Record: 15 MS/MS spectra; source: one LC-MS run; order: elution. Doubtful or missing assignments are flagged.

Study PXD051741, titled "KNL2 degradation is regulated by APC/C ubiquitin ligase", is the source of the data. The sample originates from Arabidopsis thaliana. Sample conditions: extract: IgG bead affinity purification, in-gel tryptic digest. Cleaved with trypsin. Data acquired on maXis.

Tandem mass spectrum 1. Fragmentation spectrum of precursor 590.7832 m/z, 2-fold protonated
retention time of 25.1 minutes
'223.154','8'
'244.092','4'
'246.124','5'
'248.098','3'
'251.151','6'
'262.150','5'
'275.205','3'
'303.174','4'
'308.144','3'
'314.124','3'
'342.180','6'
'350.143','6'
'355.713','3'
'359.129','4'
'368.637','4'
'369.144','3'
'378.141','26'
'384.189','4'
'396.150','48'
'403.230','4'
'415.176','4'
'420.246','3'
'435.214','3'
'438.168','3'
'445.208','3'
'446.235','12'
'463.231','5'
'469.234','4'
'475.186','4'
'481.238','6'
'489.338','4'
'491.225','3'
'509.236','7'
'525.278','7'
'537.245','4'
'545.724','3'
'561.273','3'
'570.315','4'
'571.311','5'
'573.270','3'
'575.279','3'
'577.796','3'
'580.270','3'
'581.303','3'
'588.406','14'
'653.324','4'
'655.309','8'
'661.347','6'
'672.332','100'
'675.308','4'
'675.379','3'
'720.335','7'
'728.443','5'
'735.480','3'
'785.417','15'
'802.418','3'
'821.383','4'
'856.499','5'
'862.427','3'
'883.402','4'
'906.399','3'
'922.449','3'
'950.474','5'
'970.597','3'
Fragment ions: y2 +SR at 262.150, y4 +SP at 446.235, y5 +E at 575.279, y6 +P at 672.332, y7 +I at 785.417, b3 +EEH at 396.150, b4 +I at 509.236, y3-NH3 at 342.180, y6-NH3 at 655.309, b3-H2O at 378.141, b4-H2O at 491.225, a4 at 481.238, HI-CO internal at 223.154, HI internal at 251.151
Putative peptide: EEHIPESPSR 0.99
Share of listed intensity explained: 56% | Neutral mass: 1179.552 Da

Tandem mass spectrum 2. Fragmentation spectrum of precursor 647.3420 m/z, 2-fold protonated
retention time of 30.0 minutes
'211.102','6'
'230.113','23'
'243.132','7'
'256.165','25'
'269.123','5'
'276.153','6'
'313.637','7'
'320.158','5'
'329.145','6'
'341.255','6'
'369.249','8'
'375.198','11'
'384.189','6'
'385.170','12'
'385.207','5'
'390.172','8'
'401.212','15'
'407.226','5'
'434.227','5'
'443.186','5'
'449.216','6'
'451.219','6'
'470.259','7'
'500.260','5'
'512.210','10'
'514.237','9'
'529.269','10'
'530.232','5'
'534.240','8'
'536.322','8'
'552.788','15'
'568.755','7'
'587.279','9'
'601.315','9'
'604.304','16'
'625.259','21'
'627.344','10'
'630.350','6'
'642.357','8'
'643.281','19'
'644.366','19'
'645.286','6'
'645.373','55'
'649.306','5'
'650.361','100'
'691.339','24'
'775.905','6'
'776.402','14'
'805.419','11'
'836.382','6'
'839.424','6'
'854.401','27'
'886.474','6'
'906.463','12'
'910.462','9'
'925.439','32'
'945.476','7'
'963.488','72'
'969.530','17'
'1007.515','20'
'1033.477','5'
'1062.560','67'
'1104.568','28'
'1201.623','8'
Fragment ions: y3 +NNK at 375.198, y6 +GTA at 604.304, y7 +S at 691.339, y8 +Y at 854.401, y9 +A at 925.439, b3 +ALA at 256.165, b4 +L at 369.249, y5-H2O at 529.269, y6-NH3 at 587.279, y8-H2O at 836.382, a4 at 341.255
Putative peptide: ALALAYSGTANNK 0.99
Share of listed intensity explained: 19% | Neutral mass: 1292.669 Da

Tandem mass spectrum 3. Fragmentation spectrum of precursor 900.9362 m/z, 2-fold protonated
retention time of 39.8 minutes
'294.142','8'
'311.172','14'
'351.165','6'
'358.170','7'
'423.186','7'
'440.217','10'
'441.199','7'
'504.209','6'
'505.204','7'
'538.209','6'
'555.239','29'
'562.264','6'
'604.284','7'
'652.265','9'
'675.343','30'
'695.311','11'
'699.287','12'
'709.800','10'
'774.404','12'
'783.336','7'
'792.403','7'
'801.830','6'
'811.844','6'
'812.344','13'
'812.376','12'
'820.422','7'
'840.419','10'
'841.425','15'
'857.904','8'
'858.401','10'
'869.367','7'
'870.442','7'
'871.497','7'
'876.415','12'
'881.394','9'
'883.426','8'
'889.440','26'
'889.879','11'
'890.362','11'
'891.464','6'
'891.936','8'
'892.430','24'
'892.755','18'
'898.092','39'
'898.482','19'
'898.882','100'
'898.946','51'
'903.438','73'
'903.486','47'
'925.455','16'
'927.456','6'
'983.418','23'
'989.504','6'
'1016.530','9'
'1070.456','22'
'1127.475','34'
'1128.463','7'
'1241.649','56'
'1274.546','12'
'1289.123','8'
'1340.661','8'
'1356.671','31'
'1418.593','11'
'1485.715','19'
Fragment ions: y6 at 699.287, y7 +I at 812.376, y8 +I at 925.455, y12 at 1340.661, b6 at 562.264, b9 +SQV at 876.415, b10 +I at 989.504, parent-H2O++ at 891.936, parent-NH3++ at 892.430
Putative peptide: GAANFTSQVIIM[Oxidation]NHPGQ 0.65
Neutral mass: 1799.858 Da

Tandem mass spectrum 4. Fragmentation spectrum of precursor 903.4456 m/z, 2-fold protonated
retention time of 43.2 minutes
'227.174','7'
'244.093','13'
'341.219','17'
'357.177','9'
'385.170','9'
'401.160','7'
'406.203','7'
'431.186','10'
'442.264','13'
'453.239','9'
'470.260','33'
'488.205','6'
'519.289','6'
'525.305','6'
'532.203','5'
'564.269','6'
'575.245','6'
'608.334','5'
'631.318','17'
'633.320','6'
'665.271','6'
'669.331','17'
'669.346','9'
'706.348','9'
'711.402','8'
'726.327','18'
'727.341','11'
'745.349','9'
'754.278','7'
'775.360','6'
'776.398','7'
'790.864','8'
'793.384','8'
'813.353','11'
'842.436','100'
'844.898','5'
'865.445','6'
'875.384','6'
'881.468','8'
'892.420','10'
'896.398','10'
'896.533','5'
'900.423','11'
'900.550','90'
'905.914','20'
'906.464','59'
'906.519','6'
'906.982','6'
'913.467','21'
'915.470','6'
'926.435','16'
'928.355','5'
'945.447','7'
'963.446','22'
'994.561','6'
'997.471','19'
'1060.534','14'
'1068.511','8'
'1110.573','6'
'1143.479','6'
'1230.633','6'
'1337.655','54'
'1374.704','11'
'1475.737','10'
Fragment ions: y4 at 406.203, y5 +I at 519.289, y8 +PPE at 842.436, y9 +A at 913.467, y10 +F at 1060.534, y12 +GI at 1230.633, y14 +GS at 1374.704, y15 +T at 1475.737, b4 at 431.186, b5 +G at 488.205, b6 +S at 575.245, b8 +GI at 745.349, b9 +F at 892.420, b10 +A at 963.446, b8-H2O at 727.341, b9-NH3 at 875.384, b10-H2O at 945.447
Putative peptide: NSQTGSGIFAPPEISGSR picked at isotope +1 0.99
Share of listed intensity explained: 30% | Neutral mass: 1804.877 Da (M+1 peak)

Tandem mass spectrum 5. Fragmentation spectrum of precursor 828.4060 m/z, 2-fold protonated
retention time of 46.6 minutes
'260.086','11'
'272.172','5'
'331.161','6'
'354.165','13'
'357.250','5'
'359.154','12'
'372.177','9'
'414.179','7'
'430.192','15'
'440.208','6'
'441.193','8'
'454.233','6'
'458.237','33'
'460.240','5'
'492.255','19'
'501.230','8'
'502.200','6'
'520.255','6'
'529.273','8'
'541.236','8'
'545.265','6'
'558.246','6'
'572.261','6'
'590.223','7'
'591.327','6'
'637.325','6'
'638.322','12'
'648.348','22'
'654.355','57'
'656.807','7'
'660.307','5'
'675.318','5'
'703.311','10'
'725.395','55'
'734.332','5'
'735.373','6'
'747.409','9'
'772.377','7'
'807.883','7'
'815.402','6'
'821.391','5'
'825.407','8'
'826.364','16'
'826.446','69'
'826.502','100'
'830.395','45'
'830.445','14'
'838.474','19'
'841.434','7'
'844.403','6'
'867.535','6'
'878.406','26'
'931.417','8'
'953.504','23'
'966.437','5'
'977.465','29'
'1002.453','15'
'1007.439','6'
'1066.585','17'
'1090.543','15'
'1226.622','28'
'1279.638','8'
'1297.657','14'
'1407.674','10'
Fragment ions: y4 at 458.237, y6 +PV at 654.355, y7 +A at 725.395, y8 +I at 838.474, y9 +D at 953.504, y10 +L at 1066.585, y11 +C[Carbamidomethyl] at 1226.622, y12 +A at 1297.657, b3 +SGD at 260.086, b4 +V at 359.154, b5 +A at 430.192, b6 +C[Carbamidomethyl] at 590.223, b7 +L at 703.311, b9 +DI at 931.417, b10 +A at 1002.453, y6-NH3 at 637.325, y12-H2O at 1279.638, a4 at 331.161
Putative peptide: SGDVAC[Carbamidomethyl]LDIAPVPEGR 0.99
Share of listed intensity explained: 36% | Neutral mass: 1654.797 Da

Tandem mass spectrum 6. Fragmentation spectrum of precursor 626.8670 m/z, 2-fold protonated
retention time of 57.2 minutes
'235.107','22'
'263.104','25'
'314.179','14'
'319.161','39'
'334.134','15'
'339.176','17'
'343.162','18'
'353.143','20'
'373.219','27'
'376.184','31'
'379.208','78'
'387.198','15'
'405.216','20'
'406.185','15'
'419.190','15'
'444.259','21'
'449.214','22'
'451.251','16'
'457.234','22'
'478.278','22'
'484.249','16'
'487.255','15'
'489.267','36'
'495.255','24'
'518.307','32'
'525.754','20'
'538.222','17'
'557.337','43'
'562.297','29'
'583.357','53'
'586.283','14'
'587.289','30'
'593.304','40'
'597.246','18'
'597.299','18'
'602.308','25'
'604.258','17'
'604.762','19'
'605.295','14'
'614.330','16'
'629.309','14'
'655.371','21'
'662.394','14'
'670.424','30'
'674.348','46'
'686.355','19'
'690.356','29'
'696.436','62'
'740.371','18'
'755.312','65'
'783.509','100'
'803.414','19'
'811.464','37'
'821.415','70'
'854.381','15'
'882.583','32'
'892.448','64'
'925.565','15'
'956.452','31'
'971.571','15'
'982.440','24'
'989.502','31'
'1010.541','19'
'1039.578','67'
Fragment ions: y3 +PTR at 373.219, y5 +PI at 583.357, y6 +L at 696.436, y7 +D at 811.464, y9 +DL at 1039.578
Putative peptide: LVDLDLPIPTR picked at isotope +1 0.75
Neutral mass: 1251.719 Da (M+1 peak)

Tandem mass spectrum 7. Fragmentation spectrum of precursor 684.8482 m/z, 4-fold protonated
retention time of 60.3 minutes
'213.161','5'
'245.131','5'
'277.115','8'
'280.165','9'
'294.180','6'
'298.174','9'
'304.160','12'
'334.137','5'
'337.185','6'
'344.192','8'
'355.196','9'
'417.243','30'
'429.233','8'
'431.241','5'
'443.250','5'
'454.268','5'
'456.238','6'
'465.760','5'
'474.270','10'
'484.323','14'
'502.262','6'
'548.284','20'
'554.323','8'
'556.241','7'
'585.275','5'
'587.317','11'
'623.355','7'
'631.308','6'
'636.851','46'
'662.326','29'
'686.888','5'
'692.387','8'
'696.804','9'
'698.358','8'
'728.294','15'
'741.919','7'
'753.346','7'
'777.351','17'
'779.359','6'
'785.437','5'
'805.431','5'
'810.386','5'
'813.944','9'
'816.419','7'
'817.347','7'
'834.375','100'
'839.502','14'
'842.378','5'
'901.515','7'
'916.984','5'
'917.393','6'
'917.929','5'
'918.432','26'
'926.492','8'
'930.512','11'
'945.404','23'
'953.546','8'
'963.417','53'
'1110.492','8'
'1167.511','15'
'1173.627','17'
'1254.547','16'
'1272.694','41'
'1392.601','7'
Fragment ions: y2 +ER at 304.160, y3 +I at 417.243, y4 +M at 548.284, y5 +N at 662.326, y6 +D at 777.351, y7 +G at 834.375, y8 +E at 963.417, y9 +F at 1110.492, y10 +G at 1167.511, y11 +S at 1254.547, b7 at 816.419, b10 +IPF at 1173.627, b10++ at 587.317, b11 +V at 1272.694, b11++ at 636.851, b13++ +PI at 741.919, b14++ +S at 785.437, b15++ +G at 813.944, y7-NH3 at 817.347, y8-H2O at 945.404, b15-NH3++ at 805.431, MI internal at 245.131, FE internal at 277.115, PIS-H2O internal at 280.165, PIS internal at 298.174, GFE internal at 334.137, PISG internal at 355.196, PISGF internal at 502.262, PISGFE internal at 631.308
Putative peptide: VGYNPDK[Trimethyl]IPFVPISGFEGDNMIER 0.80
Neutral mass: 2735.364 Da

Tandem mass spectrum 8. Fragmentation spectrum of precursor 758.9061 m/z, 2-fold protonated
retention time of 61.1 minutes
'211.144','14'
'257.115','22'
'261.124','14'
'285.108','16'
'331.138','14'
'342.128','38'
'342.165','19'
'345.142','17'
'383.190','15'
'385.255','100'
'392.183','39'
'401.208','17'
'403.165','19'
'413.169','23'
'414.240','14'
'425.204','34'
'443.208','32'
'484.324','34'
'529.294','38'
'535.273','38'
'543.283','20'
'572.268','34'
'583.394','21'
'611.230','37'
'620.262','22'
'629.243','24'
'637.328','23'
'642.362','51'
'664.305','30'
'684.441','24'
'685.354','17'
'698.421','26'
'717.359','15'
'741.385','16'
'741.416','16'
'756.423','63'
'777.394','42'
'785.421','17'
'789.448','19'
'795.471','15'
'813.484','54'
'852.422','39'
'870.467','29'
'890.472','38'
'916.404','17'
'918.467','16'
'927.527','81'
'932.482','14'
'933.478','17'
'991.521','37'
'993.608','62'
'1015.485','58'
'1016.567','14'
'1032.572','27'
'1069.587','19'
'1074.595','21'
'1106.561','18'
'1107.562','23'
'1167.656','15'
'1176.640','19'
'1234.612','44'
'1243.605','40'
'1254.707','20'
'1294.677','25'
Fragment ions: y3 +PLR at 385.255, y4 +V at 484.324, y5 +V at 583.394, y6 +T at 684.441, y7 +E at 813.484, y8 +N at 927.527, y9 +F at 1074.595, b3 +[Acetyl]-LGE at 342.165, y7-H2O at 795.471, b4-H2O at 425.204, b5-H2O at 572.268, b8-H2O at 916.404, NET internal at 345.142
Putative peptide: [Acetyl]-LGETFNETVVPLR 0.75
Neutral mass: 1515.798 Da

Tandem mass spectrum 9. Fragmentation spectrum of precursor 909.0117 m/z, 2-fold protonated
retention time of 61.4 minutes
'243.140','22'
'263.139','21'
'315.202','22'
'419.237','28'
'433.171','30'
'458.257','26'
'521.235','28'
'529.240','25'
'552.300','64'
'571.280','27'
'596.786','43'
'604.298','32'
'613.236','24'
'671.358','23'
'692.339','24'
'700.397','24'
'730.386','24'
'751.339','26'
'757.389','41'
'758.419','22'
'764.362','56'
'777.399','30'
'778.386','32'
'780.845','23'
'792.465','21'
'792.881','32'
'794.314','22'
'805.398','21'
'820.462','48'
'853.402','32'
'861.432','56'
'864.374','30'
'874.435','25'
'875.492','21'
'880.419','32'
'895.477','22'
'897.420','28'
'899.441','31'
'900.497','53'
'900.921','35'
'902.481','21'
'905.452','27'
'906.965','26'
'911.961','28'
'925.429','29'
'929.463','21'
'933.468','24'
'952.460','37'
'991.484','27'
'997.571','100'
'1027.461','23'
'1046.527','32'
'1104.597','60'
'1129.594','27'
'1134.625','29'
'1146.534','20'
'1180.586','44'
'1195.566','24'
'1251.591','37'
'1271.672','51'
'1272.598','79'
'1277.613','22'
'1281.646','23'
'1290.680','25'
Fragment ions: none made
Putative peptide: none found
Neutral mass: 1816.009 Da

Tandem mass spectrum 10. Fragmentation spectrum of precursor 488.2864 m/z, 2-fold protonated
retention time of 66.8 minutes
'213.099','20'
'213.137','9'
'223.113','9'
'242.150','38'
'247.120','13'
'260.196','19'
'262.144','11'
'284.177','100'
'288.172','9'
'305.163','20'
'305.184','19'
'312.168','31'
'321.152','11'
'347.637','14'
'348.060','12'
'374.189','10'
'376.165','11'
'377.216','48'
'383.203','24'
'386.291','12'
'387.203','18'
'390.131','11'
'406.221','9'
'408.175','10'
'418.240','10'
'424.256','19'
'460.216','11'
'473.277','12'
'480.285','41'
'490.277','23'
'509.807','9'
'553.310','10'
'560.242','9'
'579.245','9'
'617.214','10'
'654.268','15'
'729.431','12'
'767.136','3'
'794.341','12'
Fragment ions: y2 +IK at 260.196, y4 +GY at 480.285, b2 +[Delta:H(2)C(2)]-VW at 312.168, b3 +A at 383.203, b5 +IG at 553.310, a2 at 284.177, AIG internal at 242.150
Putative peptide: [Delta:H(2)C(2)]-VWAIGYIK 0.90
Share of listed intensity explained: 38% | Neutral mass: 974.558 Da

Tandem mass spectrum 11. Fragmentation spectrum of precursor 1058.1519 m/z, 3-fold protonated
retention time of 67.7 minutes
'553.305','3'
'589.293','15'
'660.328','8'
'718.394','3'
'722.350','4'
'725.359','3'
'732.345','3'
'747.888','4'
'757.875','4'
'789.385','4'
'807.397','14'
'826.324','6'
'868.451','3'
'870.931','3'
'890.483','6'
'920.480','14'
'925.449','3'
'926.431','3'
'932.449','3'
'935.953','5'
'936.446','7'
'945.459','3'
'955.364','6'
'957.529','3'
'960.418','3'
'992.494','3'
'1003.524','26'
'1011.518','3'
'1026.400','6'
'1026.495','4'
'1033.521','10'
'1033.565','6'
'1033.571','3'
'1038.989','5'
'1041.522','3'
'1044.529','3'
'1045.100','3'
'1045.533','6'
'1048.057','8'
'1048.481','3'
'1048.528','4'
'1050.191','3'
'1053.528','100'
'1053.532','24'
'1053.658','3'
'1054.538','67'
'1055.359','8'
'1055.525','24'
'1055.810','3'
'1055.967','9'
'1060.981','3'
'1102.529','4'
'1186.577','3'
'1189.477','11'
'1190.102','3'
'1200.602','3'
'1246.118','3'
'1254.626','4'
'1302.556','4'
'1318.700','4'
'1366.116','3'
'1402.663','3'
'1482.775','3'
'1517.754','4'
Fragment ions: y6 at 826.324, y7 +E at 955.364, y8 +A at 1026.400, y9 +Y at 1189.477, y10 +I at 1302.556, b12 at 1200.602, b9-H2O at 925.449, b9-NH3 at 926.431
Putative peptide: MVAVQSNNVSAVNEALNEIYAEEEDYDR 0.60
Neutral mass: 3171.434 Da

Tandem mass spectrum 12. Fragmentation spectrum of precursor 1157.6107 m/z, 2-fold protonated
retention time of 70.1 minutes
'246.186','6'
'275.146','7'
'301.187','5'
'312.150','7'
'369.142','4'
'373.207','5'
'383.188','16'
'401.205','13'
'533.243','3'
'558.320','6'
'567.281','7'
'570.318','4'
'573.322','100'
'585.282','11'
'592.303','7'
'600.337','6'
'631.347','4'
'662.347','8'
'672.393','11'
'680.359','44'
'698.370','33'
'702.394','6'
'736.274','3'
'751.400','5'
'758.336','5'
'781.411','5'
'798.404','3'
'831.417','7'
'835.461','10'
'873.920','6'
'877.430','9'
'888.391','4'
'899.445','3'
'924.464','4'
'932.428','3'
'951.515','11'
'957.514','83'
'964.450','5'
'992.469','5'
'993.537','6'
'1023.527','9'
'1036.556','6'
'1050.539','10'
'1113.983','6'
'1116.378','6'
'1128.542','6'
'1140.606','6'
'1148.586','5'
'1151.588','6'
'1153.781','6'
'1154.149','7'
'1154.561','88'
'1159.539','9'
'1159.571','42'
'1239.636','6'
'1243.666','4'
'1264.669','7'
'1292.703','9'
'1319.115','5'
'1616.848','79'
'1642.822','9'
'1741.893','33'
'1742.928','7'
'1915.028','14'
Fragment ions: y5 at 573.322, y6 +V at 672.393, y7 +Y at 835.461, y9 +SQ at 1050.539, y14 at 1616.848, y17++ +PSL at 957.514, y19++ +SA at 1036.556, b4 at 401.205, b6 +PS at 585.282, b7 +L at 698.370, b9 +PE at 924.464, b10 +V at 1023.527, b11 +Q at 1151.588, b12 +L at 1264.669, b15 +SQY at 1642.822, b16 +V at 1741.893, y13-H2O++ at 751.400, b3-H2O at 312.150, b4-H2O at 383.188, b6-H2O at 567.281, b7-H2O at 680.359, a4 at 373.207, parent-H2O++ at 1148.586
Putative peptide: [Acetyl]-LSSAPSLPEVQLSQYVPSLEK 0.85
Share of listed intensity explained: 59% | Neutral mass: 2313.207 Da

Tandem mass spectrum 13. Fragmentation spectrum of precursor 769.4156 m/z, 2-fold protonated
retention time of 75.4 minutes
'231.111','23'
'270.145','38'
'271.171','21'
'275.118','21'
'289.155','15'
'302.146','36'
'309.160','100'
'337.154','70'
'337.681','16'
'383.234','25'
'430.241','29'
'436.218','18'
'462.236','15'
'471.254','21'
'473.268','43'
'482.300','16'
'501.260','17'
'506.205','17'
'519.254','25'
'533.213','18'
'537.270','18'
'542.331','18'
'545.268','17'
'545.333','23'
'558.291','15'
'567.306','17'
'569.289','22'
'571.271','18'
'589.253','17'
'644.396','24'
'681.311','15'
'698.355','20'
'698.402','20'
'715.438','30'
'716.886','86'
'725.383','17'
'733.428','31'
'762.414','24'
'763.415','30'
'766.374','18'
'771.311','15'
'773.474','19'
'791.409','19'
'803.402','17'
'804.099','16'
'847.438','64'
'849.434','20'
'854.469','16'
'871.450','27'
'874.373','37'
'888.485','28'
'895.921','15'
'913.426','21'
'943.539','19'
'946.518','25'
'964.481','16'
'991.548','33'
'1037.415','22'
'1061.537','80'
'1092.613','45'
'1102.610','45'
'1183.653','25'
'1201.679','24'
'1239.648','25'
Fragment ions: y8 at 888.485, y10 +TL at 1102.610, y11 +V at 1201.679, b2 +[Delta:H(2)C(2)]-FY at 337.154, b3 +V at 436.218, b4 +T at 537.270, b8 at 964.481, y8-NH3 at 871.450, y11-H2O at 1183.653, b4-H2O at 519.254, a2 at 309.160
Putative peptide: [Delta:H(2)C(2)]-FYVTLQDAITNVK 0.40
Neutral mass: 1536.817 Da

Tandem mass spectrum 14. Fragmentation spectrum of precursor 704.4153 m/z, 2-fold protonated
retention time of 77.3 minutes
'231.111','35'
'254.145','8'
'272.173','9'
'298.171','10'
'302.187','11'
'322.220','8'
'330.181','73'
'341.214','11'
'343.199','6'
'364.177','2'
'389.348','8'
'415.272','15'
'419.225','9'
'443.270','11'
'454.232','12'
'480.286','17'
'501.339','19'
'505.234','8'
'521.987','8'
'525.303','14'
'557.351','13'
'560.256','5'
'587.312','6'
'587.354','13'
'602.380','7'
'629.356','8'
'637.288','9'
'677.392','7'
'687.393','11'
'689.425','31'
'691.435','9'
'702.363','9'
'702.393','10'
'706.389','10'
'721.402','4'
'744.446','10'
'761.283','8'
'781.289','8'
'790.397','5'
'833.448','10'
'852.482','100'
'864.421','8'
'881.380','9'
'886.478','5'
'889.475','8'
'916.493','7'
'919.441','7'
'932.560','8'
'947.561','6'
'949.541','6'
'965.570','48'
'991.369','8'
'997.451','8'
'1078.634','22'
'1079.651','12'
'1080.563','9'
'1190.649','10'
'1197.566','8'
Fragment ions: y4 at 501.339, y5 +T at 602.380, y6 +S at 689.425, y7 +Y at 852.482, y8 +L at 965.570, y9 +I at 1078.634, b2 +[Delta:H(2)C(2)]-FG at 231.111, b3 +V at 330.181, b4 +I at 443.270, y8-H2O at 947.561, b8-H2O at 889.475, a3 at 302.187, a4 at 415.272, TQL internal at 343.199
Putative peptide: [Delta:H(2)C(2)]-FGVILYSTQLIK 0.85
Share of listed intensity explained: 51% | Neutral mass: 1406.816 Da

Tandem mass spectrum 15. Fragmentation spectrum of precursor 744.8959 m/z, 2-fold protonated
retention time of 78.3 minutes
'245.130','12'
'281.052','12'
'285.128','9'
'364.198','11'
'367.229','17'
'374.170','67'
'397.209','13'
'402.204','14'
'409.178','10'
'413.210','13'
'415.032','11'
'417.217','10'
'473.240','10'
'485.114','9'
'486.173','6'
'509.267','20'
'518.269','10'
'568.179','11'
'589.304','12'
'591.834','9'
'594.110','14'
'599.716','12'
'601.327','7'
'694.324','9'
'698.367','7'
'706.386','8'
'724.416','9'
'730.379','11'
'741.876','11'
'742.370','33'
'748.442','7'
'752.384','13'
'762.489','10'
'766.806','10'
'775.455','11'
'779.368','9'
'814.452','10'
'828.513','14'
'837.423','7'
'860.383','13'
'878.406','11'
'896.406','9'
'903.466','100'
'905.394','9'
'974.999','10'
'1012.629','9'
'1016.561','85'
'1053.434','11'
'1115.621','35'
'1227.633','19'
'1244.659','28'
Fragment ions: y4 at 589.304, y7 +NSL at 903.466, y8 +L at 1016.561, y9 +V at 1115.621, y10 +E at 1244.659, b2 +[Delta:H(2)C(2)]-AF at 245.130, b3 +E at 374.170, b4 +V at 473.240, y10-NH3 at 1227.633
Putative peptide: [Delta:H(2)C(2)]-AFEVLNSLEVWR 0.40
Neutral mass: 1487.777 Da